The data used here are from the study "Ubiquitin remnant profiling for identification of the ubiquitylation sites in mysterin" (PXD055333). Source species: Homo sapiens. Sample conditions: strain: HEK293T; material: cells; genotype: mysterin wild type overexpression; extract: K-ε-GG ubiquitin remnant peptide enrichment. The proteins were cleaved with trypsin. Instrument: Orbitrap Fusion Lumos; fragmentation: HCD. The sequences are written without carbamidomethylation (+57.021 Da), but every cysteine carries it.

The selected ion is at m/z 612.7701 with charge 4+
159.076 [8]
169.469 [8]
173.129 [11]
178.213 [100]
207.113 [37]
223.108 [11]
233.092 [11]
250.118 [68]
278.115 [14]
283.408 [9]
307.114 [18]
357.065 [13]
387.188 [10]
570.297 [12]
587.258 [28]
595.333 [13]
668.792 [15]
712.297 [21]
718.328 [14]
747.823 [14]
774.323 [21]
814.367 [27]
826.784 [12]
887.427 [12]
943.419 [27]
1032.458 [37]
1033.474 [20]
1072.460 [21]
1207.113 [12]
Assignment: NYFTDK(gg)AASYTEEDENHTAK
Conf.: 90%
Other possibilities: none in contention
Modifications: a diglycine remnant of ubiquitin on K6
Theoretical neutral mass: 2447.0513 Da
Error: -0.0 ppm
Backbone bonds with an ion: 9 of 19
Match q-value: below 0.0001
Species: Homo sapiens
Measured neutral mass: 2447.051 Da
Residues the ladder does not order: N1-Y2, F3-A7, D14-E15, N16-K20
Fragment matches: internal-AS at 159.076, a2 at 250.118, b2 at 278.115, y5 at 570.297, y10^2 at 587.258, y11^2 at 668.792, y12^2 at 712.297, y13^2 at 747.823, y7 at 814.367, y8 at 943.419, y9 at 1072.460